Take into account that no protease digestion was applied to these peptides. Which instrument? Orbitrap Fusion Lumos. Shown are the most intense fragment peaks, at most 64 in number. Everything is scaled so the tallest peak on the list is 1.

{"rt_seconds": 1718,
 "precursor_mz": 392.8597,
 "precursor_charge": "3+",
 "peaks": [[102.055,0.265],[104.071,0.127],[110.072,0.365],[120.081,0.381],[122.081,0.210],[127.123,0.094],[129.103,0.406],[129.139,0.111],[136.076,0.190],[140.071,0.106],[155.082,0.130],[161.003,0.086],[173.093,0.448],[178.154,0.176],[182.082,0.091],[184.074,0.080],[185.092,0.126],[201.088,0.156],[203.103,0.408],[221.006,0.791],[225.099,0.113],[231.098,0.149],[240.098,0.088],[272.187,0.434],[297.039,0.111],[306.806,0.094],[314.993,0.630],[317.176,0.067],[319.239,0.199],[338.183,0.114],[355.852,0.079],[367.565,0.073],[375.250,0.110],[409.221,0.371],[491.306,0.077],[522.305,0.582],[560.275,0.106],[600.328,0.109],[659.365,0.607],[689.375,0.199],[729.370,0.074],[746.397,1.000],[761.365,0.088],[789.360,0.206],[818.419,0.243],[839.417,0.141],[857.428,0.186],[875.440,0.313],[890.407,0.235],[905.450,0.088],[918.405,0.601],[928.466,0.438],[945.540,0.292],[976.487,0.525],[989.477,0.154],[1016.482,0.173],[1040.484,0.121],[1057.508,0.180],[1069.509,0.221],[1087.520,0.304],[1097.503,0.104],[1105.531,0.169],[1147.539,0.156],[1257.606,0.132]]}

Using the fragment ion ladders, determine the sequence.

The precursor at m/z 392.8597, charge 3+, has a neutral mass of 1175.557 Da.

y ladder, read from the C-terminal end, beginning with water plus a proton (19.018):
y ion 409.221: +390.203 = a gap, left open
y ion 522.305: +113.084 = L/I
y ion 659.365: +137.060 = H
y ion 746.397: +87.032 = S
y ion 875.440: +129.043 = E
y ion 976.487: +101.047 = T
y ion 1105.531: +129.044 = E
Subtract the last y ion from the whole peptide (MH+): 71.03 = A

We read the b series from the N-terminus, starting from a proton (1.007):
b2 201.088: +200.081 = possibly A + E, or C + P (order not shown)
b ion 1087.520: +886.432 = a gap, left open
The gap from the last b ion to the whole peptide (MH+, less water) is 71.03, which corresponds to A

Between the cleavages of b 1087.520 and y 409.221, by the precursor mass: 319.17 = possibly R + Y (order not shown)

Sequence with mass gaps: AETESHL(319.17 Da)A. Read L as L or I.

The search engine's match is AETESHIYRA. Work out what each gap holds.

319.17: YR, 319.164 by calculation
The peptide's calculated mass is 1175.557 Da.

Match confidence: high, 99%
Explained peaks: {"409.221": "y3+", "522.305": "y4+", "659.365": "y5+", "746.397": "y6+", "875.440": "y7+", "976.487": "y8+", "1105.531": "y9+", "201.088": "b2+", "1087.520": "b9+", "729.370": "y6-NH3+", "857.428": "y7-H2O+", "1069.509": "b9-H2O+", "173.093": "a2+", "338.183": "internal-SHI", "102.055": "imm. E", "110.072": "imm. H", "136.076": "imm. Y"}